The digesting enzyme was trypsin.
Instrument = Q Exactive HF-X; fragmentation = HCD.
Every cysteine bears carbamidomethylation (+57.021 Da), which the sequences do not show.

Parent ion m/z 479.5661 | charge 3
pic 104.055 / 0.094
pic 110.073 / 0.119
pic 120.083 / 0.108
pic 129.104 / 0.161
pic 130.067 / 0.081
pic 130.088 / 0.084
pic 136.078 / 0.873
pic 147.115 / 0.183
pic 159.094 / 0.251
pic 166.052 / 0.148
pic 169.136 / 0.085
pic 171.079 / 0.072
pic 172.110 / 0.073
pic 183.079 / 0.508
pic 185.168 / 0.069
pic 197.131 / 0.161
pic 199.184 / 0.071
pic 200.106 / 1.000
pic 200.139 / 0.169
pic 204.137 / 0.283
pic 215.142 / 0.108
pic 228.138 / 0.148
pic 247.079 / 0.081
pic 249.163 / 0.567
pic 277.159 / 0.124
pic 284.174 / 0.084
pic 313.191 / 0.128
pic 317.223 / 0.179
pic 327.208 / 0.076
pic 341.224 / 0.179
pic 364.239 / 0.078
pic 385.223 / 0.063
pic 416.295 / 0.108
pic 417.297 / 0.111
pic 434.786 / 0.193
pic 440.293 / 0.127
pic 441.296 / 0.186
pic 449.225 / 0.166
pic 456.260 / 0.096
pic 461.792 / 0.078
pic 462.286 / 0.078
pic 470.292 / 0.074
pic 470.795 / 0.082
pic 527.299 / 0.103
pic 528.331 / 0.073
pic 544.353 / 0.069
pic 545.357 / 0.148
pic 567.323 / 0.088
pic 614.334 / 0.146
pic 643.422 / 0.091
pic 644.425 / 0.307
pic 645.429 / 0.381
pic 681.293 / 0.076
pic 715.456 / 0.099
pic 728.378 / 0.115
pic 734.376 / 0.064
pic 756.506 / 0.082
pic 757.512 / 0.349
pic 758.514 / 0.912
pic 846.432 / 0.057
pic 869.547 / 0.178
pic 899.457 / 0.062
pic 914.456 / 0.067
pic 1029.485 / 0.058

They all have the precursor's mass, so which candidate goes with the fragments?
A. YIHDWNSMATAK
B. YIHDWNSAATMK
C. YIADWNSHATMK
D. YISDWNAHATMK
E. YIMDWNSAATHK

E; YIMDWNSAATHK.

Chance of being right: 0.99
Peak annotations: y1 (147.115); y2 (284.174); y3 (385.223); y4 (456.260); y5 (527.299); y6 (614.334); y7 (728.378); y8 (914.456); y9 (1029.485); b2 (277.159); y1-H2O (129.104); y1-NH3 (130.088); a2 (249.163); M immonium (104.055); H immonium (110.073); Y immonium (136.078); W immonium (159.094)
Looks chimeric with: AQLVQVIGK (2+, m/z 478.31): b2 (200.106); y2 (204.137); b3 (313.191); y3 (317.223); y5 (544.353); y6 (643.422); y7 (756.506)